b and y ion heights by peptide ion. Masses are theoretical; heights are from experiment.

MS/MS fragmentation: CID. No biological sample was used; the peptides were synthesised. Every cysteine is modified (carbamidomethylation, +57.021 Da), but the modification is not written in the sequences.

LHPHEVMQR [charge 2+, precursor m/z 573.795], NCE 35
```
251.150(38%) = b2
448.724(24%) = y7++
517.253(2%) = y8++
533.286(2%) = y4
614.305(1%) = b5
662.329(3%) = y5
799.388(2%) = y6
896.441(100%) = y7
```

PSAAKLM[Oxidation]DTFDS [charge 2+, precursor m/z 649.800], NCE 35
```
185.092(1%) = b2
221.077(4%) = y2
256.129(4%) = b3
284.676(1%) = b6++
327.166(9%) = b4
368.145(4%) = y3
415.707(3%) = b8++
455.261(9%) = b5
466.231(4%) = b9++
469.193(2%) = y4
539.766(13%) = b10++
557.758(6%) = y10++
568.345(7%) = b6
584.220(15%) = y5
597.279(100%) = b11++
601.274(29%) = y11++
715.381(6%) = b7
731.255(4%) = y6
830.408(9%) = b8
844.339(4%) = y7
931.455(9%) = b9
972.434(4%) = y8
1043.471(3%) = y9
1078.524(6%) = b10
1114.509(7%) = y10
1201.541(2%) = y11
```

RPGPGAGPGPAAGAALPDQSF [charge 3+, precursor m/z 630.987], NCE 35
```
253.118(12%) = y2
254.161(1%) = b2
458.243(6%) = b11++
493.762(24%) = b12++
522.273(9%) = b13++
536.294(3%) = b6
557.791(16%) = b14++
593.257(85%) = y5
649.852(99%) = b16++
698.378(3%) = b17++
706.341(7%) = y6
747.390(3%) = b9
755.892(13%) = b18++
777.378(7%) = y7
819.921(100%) = b19++
863.437(100%) = b20++
905.436(3%) = y9
```

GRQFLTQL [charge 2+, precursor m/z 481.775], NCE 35
```
214.130(4%) = b2
245.132(1%) = b4++
260.160(21%) = y2
301.674(1%) = b5++
342.188(6%) = b3
352.198(12%) = b6++
361.208(63%) = y3
416.227(98%) = b7++
453.264(20%) = y7++
474.292(10%) = y4
489.257(11%) = b4
602.341(100%) = b5
621.361(4%) = y5
703.389(52%) = b6
749.419(4%) = y6
831.447(24%) = b7
```

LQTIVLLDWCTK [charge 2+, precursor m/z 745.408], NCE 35
```
242.150(12%) = b2
248.160(4%) = y2
343.198(11%) = b3
408.191(21%) = y3
456.282(11%) = b4
468.236(4%) = y7++
555.350(14%) = b5
574.313(2%) = y9++
594.270(39%) = y4
624.836(11%) = y10++
668.434(25%) = b6
688.866(14%) = y11++
709.297(100%) = y5
781.518(21%) = b7
822.381(70%) = y6
896.545(23%) = b8
935.466(79%) = y7
1034.534(80%) = y8
1082.625(14%) = b9
1147.618(23%) = y9
1242.655(7%) = b10
1248.666(57%) = y10
1343.703(9%) = b11
```

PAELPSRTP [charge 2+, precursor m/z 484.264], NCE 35
```
169.097(9%) = b2
217.118(2%) = y2
298.140(23%) = b3
335.698(1%) = y6++
373.219(1%) = y3
411.224(53%) = b4
426.732(10%) = b8++
435.738(3%) = y8++
460.251(3%) = y4
508.277(2%) = b5
557.304(100%) = y5
670.388(13%) = y6
751.410(3%) = b7
799.431(17%) = y7
852.457(4%) = b8
870.468(4%) = y8
```